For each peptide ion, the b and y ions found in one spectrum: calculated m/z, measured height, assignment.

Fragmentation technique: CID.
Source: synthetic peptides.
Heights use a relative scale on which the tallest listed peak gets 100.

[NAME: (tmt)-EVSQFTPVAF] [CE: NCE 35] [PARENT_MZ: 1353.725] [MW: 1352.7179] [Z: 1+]
#m/z	rel_int	Annotation
458.281	6	b2
545.313	6	b3
673.372	23	b4
820.440	47	b5
921.488	100	b6
1018.541	3	b7
1117.609	48	b8
1188.646	69	b9

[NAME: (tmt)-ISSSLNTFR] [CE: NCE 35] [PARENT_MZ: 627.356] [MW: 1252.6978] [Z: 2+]
#m/z	rel_int	Annotation
322.187	7	y2
343.254	31	b1
412.717	2	y7(2+)
423.235	9	y3
430.286	18	b2
456.233	1	y8(2+)
517.318	18	b3
537.278	8	y4
604.350	38	b4
650.362	8	y5
717.434	37	b5
737.394	12	y6
824.426	20	y7
831.477	38	b6
911.458	100	y8
932.525	33	b7
1079.593	33	b8

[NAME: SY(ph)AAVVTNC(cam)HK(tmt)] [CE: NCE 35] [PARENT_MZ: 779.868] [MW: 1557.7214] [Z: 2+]
#m/z	rel_int	Annotation
331.069	10	b2
376.276	35	y1
402.106	17	b3
444.732	10	y5(2+)
473.143	26	b4
494.266	12	y6(2+)
513.335	19	y2
543.800	21	y7(2+)
572.212	21	b5
579.319	19	y8(2+)
592.234	5	b10(2+)
614.837	29	y9(2+)
671.280	9	b6
673.365	28	y3
736.352	43	y10(2+)
772.328	75	b7
787.408	13	y4
886.371	3	b8
888.456	100	y5
987.524	76	y6
1046.401	4	b9
1086.593	8	y7
1157.630	2	y8
1183.460	10	b10

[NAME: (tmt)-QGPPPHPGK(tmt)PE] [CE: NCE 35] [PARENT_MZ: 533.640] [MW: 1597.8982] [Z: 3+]
#m/z	rel_int	Annotation
245.113	14	y2
330.200	1	y4(2+)
358.229	3	b1
378.726	100	y5(2+)
415.250	20	b2
422.237	58	b6(2+)
447.256	1	y6(2+)
470.764	3	b7(2+)
495.782	3	y7(2+)
499.274	5	b8(2+)
512.303	37	b3
544.309	1	y8(2+)
592.835	3	y9(2+)
602.371	3	y3
609.356	3	b4
621.346	6	y10(2+)
659.393	8	y4
677.903	4	b9(2+)
706.409	1	b5
756.445	69	y5
843.467	39	b6
893.504	1	y6

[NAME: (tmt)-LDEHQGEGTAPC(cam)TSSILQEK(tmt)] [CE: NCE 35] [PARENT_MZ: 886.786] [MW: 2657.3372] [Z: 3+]
#m/z	rel_int	Annotation
343.254	4	b1
362.695	3	b4(2+)
376.276	23	y1
426.724	12	b5(2+)
455.235	7	b6(2+)
458.281	33	b2
473.792	1	y6(2+)
505.318	30	y2
517.308	1	y7(2+)
519.756	16	b7(2+)
548.267	15	b8(2+)
567.832	3	y8(2+)
587.324	14	b3
598.791	13	b9(2+)
633.377	50	y3
634.309	60	b10(2+)
647.847	3	y9(2+)
682.836	3	b11(2+)
696.374	57	y10(2+)
724.383	30	b4
731.892	11	y11(2+)
746.461	100	y4
762.851	16	b12(2+)
782.416	2	y12(2+)
810.927	7	y13(2+)
813.375	11	b13(2+)
852.441	20	b5
856.891	12	b14(2+)
859.545	28	y5
875.448	7	y14(2+)
900.407	12	b15(2+)
903.959	1	y15(2+)
909.463	5	b6
946.577	26	y6
956.949	31	b16(2+)
967.988	8	y16(2+)
1013.491	52	b17(2+)
1033.609	24	y7
1036.518	6	y17(2+)
1038.505	17	b7
1077.520	31	b18(2+)
1095.527	5	b8
1101.039	15	y18(2+)
1134.657	20	y8
1142.042	27	b19(2+)
1158.552	1	y19(2+)
1196.574	9	b9
1267.612	73	b10
1294.687	6	y9
1391.740	83	y10
1462.777	6	y11
1563.825	1	y12
1620.846	4	y13

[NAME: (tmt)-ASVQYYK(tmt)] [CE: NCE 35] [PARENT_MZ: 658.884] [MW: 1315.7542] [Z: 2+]
#m/z	rel_int	Annotation
301.207	45	b1
376.276	57	y1
388.239	64	b2
415.734	1	y4(2+)
487.308	66	b3
539.339	93	y2
615.366	100	b4
702.402	94	y3
778.430	63	b5
830.461	100	y4
929.529	43	y5
941.493	41	b6
1016.561	84	y6

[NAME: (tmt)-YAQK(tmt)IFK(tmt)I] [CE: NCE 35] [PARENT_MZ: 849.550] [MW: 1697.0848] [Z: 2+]
#m/z	rel_int	Annotation
393.234	10	b1
464.271	10	b2
475.297	2	b4(2+)
489.360	17	y2
531.839	1	b5(2+)
553.889	5	y5(2+)
592.329	9	b3
605.373	8	b6(2+)
617.918	10	y6(2+)
636.428	29	y3
653.437	21	y7(2+)
749.512	26	y4
784.002	100	b7(2+)
949.587	23	b4
1062.671	19	b5
1106.770	7	y5
1209.740	17	b6
1234.829	6	y6
1305.866	19	y7

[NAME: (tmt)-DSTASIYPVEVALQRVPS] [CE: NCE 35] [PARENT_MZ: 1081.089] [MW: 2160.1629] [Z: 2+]
#m/z	rel_int	Annotation
345.197	9	b1
432.229	6	b2
458.272	3	y4
533.277	14	b3
586.331	9	y5
604.314	22	b4
691.346	43	b5
699.415	7	y6
770.452	13	y7
804.430	47	b6
865.478	1	y16(2+)
869.520	25	y8
908.994	3	y17(2+)
930.507	84	b15(2+)
967.493	79	b7
980.041	43	b16(2+)
998.563	11	y9
1028.568	15	b17(2+)
1064.546	3	b8
1097.631	4	y10
1163.615	7	b9
1194.684	100	y11
1292.657	15	b10
1357.747	74	y12
1391.726	9	b11
1462.763	7	b12
1470.832	15	y13
1557.864	21	y14
1575.847	6	b13
1628.901	11	y15
1703.905	3	b14
1729.948	5	y16
1816.980	13	y17

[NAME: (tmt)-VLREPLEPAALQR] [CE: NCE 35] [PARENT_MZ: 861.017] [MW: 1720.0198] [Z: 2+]
#m/z	rel_int	Annotation
329.239	9	b1
442.323	7	b2
469.305	2	b6(2+)
533.827	2	b7(2+)
558.336	2	y5
582.353	4	b8(2+)
598.424	13	b3
617.871	7	b9(2+)
640.359	2	y11(2+)
653.390	16	b10(2+)
655.389	100	y6
696.902	4	y12(2+)
709.932	22	b11(2+)
727.466	24	b4
773.961	22	b12(2+)
784.431	9	y7
824.519	13	b5
937.603	11	b6
994.568	47	y9
1066.646	82	b7
1123.611	18	y10
1234.736	4	b9
1305.773	7	b10
1418.857	9	b11
1546.915	20	b12

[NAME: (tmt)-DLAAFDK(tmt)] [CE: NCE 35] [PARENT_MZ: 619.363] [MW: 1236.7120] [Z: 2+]
#m/z	rel_int	Annotation
345.197	36	b1
376.276	95	y1
447.268	2	y6(2+)
458.281	25	b2
491.303	14	y2
529.318	30	b3
600.355	30	b4
638.371	19	y3
709.408	26	y4
747.424	9	b5
780.445	26	y5
862.451	100	b6
893.529	18	y6